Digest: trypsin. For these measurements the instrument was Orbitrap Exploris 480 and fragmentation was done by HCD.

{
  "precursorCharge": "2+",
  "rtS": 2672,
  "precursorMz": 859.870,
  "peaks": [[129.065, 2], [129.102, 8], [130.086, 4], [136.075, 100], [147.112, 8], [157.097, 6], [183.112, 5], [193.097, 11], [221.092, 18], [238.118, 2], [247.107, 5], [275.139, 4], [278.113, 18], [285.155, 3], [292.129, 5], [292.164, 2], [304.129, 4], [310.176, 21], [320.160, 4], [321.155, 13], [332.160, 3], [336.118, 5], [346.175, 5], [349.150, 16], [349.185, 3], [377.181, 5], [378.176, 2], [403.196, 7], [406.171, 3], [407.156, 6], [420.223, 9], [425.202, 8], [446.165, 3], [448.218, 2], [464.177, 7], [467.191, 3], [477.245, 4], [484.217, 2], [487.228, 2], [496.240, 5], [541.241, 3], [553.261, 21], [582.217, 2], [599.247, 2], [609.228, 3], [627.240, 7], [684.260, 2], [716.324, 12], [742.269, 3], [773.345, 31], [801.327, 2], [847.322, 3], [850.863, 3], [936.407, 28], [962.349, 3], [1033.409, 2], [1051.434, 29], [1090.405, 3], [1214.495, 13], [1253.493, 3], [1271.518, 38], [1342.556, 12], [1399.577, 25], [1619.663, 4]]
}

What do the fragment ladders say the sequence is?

The 2+ precursor at m/z 859.870 corresponds to a neutral mass of 1717.725 Da.

y-ion ladder, read starting at the C-terminus, from H2O plus a proton (19.018):
y1 147.112: +128.094 = K
y2 310.176: +163.064 = Y
y3 425.202: +115.026 = D
y4 496.240: +71.038 = A
y5 553.261: +57.021 = G
y6 716.324: +163.063 = Y
y7 773.345: +57.021 = G
y8 936.407: +163.062 = Y
y9 1051.434: +115.027 = D
y10 1214.495: +163.061 = Y
y11 1271.518: +57.023 = G
y12 1342.556: +71.038 = A
y13 1399.577: +57.021 = G
y15 1619.663: +220.086 = perhaps G + Y (order unknown)
Subtract the last y ion from the whole peptide (MH+): 99.07 = V

b ladder, read from the N-terminal end, beginning with a proton (1.007):
b? 157.097: +156.090 = perhaps R, or G + V (order unknown)
b? 320.160: +163.063 = Y
b? 377.181: +57.021 = G
b? 448.218: +71.037 = A

The complement of y 1619.663 lies 57.02 from b 157.097: G

The spectrum matches VGYGAGYDYGYGADYK, whose calculated mass is 1717.726 Da.

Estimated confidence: very high, 99%
Explained peaks:
  147.11 y1
  310.18 y2
  425.20 y3
  496.24 y4
  553.26 y5
  716.32 y6
  773.35 y7
  936.41 y8
  1051.43 y9
  1214.50 y10
  1271.52 y11
  1342.56 y12
  1399.58 y13
  1619.66 y15
  157.10 b2
  320.16 b3
  377.18 b4
  448.22 b5
  130.09 y1-NH3
  801.33 y15-H2O²⁺
  487.23 b6-H2O
  129.10 a2
  292.16 a3
  349.19 a4
  420.22 a5
  850.86 precursor-H2O²⁺
  129.07 internal-GA
  193.10 internal-GY-CO
  221.09 internal-GY
  278.11 internal-GYG
  292.13 internal-YGA
  336.12 internal-GYD
  349.15 internal-GYGA
  407.16 internal-AGYD
  136.08 imm. Y